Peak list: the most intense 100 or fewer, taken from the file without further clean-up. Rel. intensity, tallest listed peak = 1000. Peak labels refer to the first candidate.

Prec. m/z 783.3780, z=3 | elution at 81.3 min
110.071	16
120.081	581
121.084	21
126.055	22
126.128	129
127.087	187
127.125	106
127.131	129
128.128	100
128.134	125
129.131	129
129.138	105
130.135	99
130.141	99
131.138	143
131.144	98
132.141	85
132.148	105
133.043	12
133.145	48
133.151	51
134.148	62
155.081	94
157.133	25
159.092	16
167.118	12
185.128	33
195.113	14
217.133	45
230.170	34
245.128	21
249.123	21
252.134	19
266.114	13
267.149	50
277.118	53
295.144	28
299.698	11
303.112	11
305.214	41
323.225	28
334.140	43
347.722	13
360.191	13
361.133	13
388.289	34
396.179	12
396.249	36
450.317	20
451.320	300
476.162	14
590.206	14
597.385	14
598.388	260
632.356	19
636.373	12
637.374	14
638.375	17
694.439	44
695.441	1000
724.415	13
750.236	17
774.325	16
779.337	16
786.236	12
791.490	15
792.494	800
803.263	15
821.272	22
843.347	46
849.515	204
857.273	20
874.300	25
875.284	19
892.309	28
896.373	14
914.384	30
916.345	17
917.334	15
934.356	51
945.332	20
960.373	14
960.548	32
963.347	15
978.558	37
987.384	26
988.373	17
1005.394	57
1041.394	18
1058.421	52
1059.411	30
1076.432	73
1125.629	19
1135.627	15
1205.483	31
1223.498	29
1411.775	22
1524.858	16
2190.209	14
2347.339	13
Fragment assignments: 695.441 is y3 | 792.494 is y4 | 120.081 is immonium F | 451.320 is y1 | 598.388 is y2 | 849.515 is y5 | 127.087 is int. GP-CO | 131.138 is reporter | 126.128 is reporter | 127.131 is reporter | 129.131 is reporter | 128.134 is reporter | 127.125 is reporter | 129.138 is reporter | 132.148 is reporter | 128.128 is reporter | 130.141 is reporter | 130.135 is reporter | 131.144 is reporter | 155.081 is int. GP | 132.141 is reporter | 1076.432 is b11 | 134.148 is reporter | 1005.394 is b10 | 277.118 is int. FE | 1058.421 is b11-H2O | 934.356 is b9 | 133.151 is reporter | 267.149 is int. FF-CO | 133.145 is reporter | 217.133 is int. PF-CO | 334.140 is int. FEG | 305.214 is cleaved tag | 978.558 is y6 | 185.128 is b2 | 960.548 is y6-H2O | 1205.483 is b12-H2O | 1059.411 is b11-NH3 | 1223.498 is b12 | 295.144 is int. FF | 987.384 is b10-H2O | 157.133 is a2 | 249.123 is int. FE-CO | 121.084 is immonium F iso1 | 245.128 is int. PF | 252.134 is int. GPP | 1125.629 is y7 | 988.373 is b10-NH3 | 916.345 is b9-H2O | 774.325 is b8 | 917.334 is b9-NH3 | 195.113 is int. PP | 361.133 is int. TGSD | 133.043 is immonium C(cam) | 167.118 is b2-H2O | 303.112 is int. C[Carbamidomethyl]AA | 299.698 is y2^2+
Rank 1: LATGSDDNC[Carbamidomethyl]AAFFEGPPFK[TMTpro]
Conf.: 99%
Next best: -
Modified residues: carbamidomethylation on C9 and a TMTpro tag on K19
Mass error: +0.3 ppm
Matched intensity: 88%
Bonds covered: 12 of 18
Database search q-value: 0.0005
Protein match: WD repeat-containing protein 1 (Wdr1, Q5RKI0)
Taxon: Rattus norvegicus

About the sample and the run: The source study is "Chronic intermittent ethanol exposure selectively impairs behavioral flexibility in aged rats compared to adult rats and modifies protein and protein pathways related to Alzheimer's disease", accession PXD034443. Derived from Rattus norvegicus. Recorded for this sample: material: hippocampus; time: young adult (8 weeks old at start); tmt mix: ethanol gavage and water gavage rats; fraction: 19. Proteins were digested with trypsin. The instrument in this experiment was Q Exactive HF.